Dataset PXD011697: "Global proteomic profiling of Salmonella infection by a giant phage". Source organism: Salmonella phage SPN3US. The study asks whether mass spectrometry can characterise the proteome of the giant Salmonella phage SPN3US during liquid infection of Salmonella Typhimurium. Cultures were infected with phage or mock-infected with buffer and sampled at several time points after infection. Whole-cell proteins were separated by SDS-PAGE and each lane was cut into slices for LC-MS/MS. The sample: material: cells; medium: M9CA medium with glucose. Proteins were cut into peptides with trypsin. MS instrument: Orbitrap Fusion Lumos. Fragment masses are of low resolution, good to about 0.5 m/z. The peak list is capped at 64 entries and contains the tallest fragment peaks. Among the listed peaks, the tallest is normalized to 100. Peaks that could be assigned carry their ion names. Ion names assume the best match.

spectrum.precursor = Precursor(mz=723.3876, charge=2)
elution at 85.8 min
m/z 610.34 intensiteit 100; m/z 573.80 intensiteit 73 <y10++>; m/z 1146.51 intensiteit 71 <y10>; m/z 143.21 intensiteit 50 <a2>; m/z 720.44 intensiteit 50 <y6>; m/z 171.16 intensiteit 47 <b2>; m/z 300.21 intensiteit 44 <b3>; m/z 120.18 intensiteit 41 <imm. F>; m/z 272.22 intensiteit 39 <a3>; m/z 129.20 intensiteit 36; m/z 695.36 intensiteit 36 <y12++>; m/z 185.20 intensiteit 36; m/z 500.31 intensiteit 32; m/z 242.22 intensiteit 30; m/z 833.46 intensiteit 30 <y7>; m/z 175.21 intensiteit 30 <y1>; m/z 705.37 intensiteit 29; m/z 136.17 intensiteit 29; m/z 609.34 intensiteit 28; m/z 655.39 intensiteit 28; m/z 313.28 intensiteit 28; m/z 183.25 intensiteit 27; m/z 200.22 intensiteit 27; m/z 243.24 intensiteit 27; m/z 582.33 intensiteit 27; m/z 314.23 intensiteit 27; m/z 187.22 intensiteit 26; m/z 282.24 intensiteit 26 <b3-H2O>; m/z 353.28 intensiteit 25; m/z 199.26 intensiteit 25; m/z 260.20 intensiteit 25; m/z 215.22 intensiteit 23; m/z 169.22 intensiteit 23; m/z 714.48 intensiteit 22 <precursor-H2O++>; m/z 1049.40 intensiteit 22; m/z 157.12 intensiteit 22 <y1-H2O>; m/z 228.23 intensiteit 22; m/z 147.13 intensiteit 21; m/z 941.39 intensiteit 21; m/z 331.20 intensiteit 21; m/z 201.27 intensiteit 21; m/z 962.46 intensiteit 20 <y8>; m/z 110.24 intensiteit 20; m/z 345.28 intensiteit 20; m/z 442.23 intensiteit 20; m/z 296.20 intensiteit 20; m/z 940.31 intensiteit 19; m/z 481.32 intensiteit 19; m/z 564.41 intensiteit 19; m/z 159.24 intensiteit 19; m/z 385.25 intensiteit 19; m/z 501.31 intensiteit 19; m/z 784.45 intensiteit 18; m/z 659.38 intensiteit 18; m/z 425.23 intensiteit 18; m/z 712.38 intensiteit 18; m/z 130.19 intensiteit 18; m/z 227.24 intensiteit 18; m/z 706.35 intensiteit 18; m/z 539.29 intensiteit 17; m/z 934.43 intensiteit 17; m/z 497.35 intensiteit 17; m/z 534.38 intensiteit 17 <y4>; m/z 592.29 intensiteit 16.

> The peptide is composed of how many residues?
13 amino acid residues.

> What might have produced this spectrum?
GLEPSELGELVFR, near certain, 99%

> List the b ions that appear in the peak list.
b2 and b3.